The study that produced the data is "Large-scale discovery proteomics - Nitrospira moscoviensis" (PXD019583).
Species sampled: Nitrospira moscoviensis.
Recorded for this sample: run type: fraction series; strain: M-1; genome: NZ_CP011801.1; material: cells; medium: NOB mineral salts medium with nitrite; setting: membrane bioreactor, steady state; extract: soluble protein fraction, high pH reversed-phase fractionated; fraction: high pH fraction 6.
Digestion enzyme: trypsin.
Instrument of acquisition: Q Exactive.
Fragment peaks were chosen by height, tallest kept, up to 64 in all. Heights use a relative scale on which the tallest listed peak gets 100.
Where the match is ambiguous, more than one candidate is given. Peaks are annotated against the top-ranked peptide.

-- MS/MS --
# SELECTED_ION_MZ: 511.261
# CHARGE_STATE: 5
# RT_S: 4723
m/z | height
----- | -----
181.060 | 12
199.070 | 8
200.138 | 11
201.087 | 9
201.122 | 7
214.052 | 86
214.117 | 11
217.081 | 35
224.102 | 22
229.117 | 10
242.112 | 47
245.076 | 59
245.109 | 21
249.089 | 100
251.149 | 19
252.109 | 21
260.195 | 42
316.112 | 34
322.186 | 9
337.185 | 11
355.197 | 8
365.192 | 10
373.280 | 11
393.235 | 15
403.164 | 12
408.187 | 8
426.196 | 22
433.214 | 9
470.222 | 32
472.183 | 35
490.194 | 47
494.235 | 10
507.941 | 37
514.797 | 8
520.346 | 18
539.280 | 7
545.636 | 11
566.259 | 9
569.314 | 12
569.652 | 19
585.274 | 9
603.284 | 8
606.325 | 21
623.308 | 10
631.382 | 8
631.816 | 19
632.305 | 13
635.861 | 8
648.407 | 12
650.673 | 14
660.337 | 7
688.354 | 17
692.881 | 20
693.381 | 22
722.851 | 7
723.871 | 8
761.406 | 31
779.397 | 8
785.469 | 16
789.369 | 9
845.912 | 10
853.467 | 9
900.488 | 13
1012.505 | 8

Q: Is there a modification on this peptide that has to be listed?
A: Yes, it is modified: oxidation on M2.

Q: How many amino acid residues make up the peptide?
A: 22 residues long.

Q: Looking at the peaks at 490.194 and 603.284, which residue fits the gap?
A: Gap: 113.090 | Match: leucine or isoleucine (L/I) | Residue mass: 113.084

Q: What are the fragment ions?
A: 260.195 y2, 373.280 y3, 520.346 y4, 648.407 y5, 785.469 y6, 393.235 y6 2+, 900.488 y7, 514.797 y8 2+, 635.861 y10 2+, 692.881 y11 2+, 761.406 y12 2+, 507.941 y12 3+, 545.636 y13 3+, 853.467 y14 2+, 569.314 y14 3+, 650.673 y16 3+, 249.089 b2, 403.164 b4, 490.194 b5, 603.284 b6, 631.382 y5-NH3, 426.196 b5-CH4SO, 472.183 b5-H2O, 539.280 b6-CH4SO, 585.274 b6-H2O, 201.087 EA internal, 201.122 SL internal, 217.081 DE-CO internal, 224.102 PGS-H2O internal, 229.117 LD internal, 242.112 PGS internal, 245.076 DE internal, 251.149 LH internal, 252.109 HN internal, 316.112 DEA internal, 322.186 ALH internal, 355.197 PGSL internal, 365.192 LHN internal, 470.222 PGSLD internal, 494.235 HNLE internal, 569.652 y14 3+ 13C, 693.381 y11 2+ 13C

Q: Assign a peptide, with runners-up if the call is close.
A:
#1 TM[Oxidation]PGSLDEALHNLEKDHQFLLK	near certain, 99%

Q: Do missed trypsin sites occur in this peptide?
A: The sequence shows 1: after K15.

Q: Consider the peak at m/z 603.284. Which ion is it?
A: The ion observed at m/z 603.284 is b6. It represents the first 6 residues (TMPGSL), charge 1+.